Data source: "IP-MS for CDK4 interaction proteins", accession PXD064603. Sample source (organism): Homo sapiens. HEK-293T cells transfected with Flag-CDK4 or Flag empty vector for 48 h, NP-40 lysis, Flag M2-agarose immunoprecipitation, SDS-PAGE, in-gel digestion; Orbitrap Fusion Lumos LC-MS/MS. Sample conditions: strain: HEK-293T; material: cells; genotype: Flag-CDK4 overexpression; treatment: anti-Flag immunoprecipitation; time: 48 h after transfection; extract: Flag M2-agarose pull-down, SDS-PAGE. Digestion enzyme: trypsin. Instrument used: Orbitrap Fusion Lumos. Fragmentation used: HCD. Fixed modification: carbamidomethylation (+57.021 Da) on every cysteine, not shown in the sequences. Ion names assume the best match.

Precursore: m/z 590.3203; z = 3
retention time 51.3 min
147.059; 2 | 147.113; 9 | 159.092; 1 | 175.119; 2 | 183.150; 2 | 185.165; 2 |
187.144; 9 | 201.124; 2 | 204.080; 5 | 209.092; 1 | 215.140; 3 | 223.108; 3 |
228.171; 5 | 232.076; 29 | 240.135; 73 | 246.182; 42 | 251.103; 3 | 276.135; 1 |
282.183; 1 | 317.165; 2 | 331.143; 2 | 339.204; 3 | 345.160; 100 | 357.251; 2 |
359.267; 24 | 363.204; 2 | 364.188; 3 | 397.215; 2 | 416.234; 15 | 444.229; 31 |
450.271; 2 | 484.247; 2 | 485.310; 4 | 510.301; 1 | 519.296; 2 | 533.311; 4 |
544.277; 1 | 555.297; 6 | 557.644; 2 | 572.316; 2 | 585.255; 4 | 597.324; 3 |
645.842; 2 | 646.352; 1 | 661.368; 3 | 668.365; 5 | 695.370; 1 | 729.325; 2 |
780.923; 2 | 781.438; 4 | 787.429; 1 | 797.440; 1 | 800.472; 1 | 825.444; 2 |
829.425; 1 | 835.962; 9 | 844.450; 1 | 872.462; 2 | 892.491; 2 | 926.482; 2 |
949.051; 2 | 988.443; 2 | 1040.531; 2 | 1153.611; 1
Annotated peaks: no ion series assigned
Top hit: unassigned
Measured neutral mass: 1767.939 Da